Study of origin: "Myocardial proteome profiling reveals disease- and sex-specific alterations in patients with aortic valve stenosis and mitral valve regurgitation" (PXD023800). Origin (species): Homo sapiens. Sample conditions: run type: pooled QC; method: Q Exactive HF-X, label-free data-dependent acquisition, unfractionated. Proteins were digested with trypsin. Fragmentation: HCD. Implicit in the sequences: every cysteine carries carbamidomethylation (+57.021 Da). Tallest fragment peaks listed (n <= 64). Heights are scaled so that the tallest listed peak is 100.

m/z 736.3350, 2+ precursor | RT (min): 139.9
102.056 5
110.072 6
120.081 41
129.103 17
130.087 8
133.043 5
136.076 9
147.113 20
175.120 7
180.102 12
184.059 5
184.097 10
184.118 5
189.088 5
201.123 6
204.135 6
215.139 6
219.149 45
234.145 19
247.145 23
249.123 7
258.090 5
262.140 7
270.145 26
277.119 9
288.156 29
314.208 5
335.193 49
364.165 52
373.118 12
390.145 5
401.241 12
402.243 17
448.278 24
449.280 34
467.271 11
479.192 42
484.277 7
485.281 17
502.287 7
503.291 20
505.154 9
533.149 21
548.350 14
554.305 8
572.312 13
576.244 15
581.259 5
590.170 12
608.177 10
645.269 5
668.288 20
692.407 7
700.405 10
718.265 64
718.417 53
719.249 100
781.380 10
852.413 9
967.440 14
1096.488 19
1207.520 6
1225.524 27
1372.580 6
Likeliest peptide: VFEEDALSW(+3.99)EDK
Probability correct: 90%
PTMs: oxidation to kynurenine on W9
Theoretical neutral mass: 1470.6515 Da
Precursor error: +2.7 ppm
Protein: Cytoplasmic dynein 1 heavy chain 1 (DYNC1H1, Q14204)
Order taken from the database: W9-E10
Assignments: 102.056 E immonium, 120.081 F immonium, 129.103 y1-H2O, 130.087 y1-NH3, 147.113 y1, 219.149 a2, 247.145 b2, 262.140 y2, 581.259 y4, 668.288 y5, 781.380 y6, 852.413 y7, 967.440 y8, 1096.488 y9, 1207.520 y10-H2O, 1225.524 y10, 1372.580 y11